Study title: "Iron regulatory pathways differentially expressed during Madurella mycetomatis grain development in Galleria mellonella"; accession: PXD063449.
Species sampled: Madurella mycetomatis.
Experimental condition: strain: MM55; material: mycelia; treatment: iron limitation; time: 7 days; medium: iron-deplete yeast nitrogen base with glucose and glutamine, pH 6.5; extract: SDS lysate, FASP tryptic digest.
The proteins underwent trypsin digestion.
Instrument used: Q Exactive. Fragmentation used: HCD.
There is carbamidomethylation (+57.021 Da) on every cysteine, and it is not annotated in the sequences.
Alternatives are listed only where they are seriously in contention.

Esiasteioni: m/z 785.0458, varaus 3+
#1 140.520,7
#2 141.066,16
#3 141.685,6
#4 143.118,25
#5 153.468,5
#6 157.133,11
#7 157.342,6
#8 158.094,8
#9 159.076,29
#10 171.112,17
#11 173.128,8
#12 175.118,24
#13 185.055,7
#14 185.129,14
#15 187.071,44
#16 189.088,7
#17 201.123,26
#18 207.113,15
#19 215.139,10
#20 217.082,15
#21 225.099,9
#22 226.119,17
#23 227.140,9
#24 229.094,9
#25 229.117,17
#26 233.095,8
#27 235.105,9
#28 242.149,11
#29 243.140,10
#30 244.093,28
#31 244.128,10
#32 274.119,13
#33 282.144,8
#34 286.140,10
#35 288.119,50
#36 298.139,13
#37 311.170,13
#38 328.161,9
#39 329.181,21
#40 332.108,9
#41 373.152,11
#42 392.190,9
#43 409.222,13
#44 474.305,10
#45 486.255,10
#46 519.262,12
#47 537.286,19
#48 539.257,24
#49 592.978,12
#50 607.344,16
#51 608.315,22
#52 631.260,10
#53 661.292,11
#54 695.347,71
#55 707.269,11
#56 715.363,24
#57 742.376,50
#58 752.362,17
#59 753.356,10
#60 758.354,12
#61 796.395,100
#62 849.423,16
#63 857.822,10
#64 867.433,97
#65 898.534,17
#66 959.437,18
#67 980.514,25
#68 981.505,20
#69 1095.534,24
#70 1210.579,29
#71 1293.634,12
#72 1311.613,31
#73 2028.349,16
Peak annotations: 175.118 is y1; 409.222 is y3; 537.286 is y4; 608.315 is y5; 695.347 is y6; 796.395 is y7; 867.433 is y8; 980.514 is y9; 1095.534 is y10; 1210.579 is y11; 1311.613 is y12; 187.071 is b2; 244.093 is b3; 158.094 is y1-NH3; 392.190 is y3-NH3; 519.262 is y4-H2O; 849.423 is y8-H2O; 159.076 is a2; 143.118 is internal GL-CO; 157.133 is internal LA-CO; 171.112 is internal GL; 173.128 is internal SL-CO; 185.129 is internal LA; 189.088 is internal TS; 201.123 is internal SL; 217.082 is internal TD; 229.117 is internal LD; 242.149 is internal LQ; 286.140 is internal GLD; 311.170 is internal SLQ-H2O; 329.181 is internal SLQ; 332.108 is internal TDD
Top hit: GEGLDSLQNKTDDLATSAQSFR - near certain, 99%
Modifications: none; Molecular formula: C97H157N29O39; Intensity explained: 59%; Bonds covered: 13 of 21